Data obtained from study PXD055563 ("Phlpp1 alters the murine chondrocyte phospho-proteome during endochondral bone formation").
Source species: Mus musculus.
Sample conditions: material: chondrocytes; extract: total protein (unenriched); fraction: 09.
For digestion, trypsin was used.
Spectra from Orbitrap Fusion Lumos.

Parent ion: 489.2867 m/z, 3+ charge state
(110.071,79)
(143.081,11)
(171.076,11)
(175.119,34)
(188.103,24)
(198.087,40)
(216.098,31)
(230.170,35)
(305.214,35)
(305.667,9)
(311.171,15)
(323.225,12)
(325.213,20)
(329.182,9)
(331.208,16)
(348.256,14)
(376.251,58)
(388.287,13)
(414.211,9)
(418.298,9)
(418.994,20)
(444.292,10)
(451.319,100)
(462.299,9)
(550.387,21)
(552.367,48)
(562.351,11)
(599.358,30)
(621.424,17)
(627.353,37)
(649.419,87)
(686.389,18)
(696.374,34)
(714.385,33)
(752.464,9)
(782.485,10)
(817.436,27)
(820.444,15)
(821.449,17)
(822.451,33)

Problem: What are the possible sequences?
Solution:
- [TMTpro]-ANHSMAVK[TMTpro] (0.99)

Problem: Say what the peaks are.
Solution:
| m/z | ion |
|---|---|
| 451.319 | y1 |
| 550.387 | y2 |
| 621.424 | y3 |
| 752.464 | y4 |
| 376.251 | b1 |
| 627.353 | b3 |
| 714.385 | b4 |
| 305.667 | b3-NH3++ |
| 696.374 | b4-H2O |
| 414.211 | b5-H2O++ |
| 348.256 | a1 |
| 462.299 | a2 |
| 599.358 | a3 |
| 686.389 | a4 |
| 110.071 | immonium H |
| 305.214 | cleaved tag |